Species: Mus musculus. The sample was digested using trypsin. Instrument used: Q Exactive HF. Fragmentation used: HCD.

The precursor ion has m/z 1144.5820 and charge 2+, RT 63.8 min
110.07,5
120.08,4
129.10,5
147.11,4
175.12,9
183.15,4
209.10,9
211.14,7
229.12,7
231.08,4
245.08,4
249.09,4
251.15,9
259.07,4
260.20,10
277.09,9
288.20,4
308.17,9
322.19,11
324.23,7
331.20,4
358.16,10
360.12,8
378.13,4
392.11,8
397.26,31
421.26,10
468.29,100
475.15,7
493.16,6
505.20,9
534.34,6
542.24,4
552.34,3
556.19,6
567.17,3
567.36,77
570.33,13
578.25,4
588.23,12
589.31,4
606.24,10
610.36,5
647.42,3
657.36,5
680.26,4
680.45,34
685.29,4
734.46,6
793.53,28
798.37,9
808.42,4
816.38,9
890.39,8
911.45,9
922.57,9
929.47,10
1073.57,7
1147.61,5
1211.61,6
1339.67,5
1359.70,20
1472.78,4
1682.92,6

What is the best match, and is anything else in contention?
LDEM(+15.99)TPLISQAC(+47.98)ELLVAHLK [highly likely]

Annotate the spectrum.
147.11 y1, 260.20 y2, 397.26 y3, 468.29 y4, 567.36 y5, 680.45 y6, 793.53 y7, 922.57 y8, 1073.57 y9, 1359.70 y12, 1472.78 y13, 1682.92 y15, 229.12 b2, 358.16 b3, 505.20 b4, 606.24 b5, 816.38 b7, 929.47 b8, 129.10 y1-18, 542.24 b5-64, 588.23 b5-18, 685.29 b6-18, 798.37 b7-18, 911.45 b8-18, 578.25 a5, 183.15 internal PL-28, 209.10 internal AH, 211.14 internal PL, 231.08 internal M(+15.99)T-18, 245.08 internal DE, 249.09 internal M(+15.99)T, 251.15 internal HL, 259.07 internal EM(+15.99)-18, 277.09 internal EM(+15.99), 308.17 internal VAH, 322.19 internal AHL, 324.23 internal PLI, 360.12 internal EM(+15.99)T-18, 378.13 internal EM(+15.99)T, 392.11 internal DEM(+15.99), 421.26 internal LVAH, 493.16 internal DEM(+15.99)T, 610.36 internal PLISQA, 110.07 immonium H

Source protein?
Thromboxane-A synthase (Tbxas1, P36423), residues 148 to 167.

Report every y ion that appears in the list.
y1, y2, y3, y4, y5, y6, y7, y8, y9, y12, y13 and y15.